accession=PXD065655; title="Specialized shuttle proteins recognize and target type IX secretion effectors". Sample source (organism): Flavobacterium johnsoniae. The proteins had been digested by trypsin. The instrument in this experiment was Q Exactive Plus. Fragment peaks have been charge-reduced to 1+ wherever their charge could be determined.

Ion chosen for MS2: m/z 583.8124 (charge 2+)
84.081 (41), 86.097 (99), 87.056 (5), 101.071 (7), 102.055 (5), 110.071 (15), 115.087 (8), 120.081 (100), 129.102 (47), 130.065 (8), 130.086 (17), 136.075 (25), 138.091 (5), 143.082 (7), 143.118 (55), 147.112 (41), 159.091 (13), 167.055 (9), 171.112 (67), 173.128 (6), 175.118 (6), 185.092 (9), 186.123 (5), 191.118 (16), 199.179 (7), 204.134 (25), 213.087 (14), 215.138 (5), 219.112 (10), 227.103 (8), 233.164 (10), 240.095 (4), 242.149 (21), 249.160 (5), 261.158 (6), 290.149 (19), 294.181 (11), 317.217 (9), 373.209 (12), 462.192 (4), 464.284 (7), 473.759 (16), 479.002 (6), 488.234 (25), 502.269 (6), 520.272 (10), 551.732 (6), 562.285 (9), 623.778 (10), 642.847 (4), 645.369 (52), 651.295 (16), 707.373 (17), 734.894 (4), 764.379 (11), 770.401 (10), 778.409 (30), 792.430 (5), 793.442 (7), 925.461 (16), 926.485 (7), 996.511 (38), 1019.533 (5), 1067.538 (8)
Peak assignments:
147.112  y1
204.134  y2
317.217  y3
464.284  y4
707.373  y6
778.409  y7
996.511  y9
1067.538  y10
171.112  b2
242.149  b3
129.102  y1-H2O
130.086  y1-NH3
186.123  y2-H2O
143.118  a2
115.087  int AA-CO
143.082  int AA
191.118  int AF-CO
219.112  int AF
233.164  int FI-CO
261.158  int FI
290.149  int AAF
84.081  Imm-K-NH3
86.097  Imm-L/I
87.056  Imm-N
102.055  Imm-E
120.081  Imm-F
Match: VAAFANEFIGK, about even, 50%; VAAFANEFLGK, about even, 50%
Neutral mass: 1165.610 Da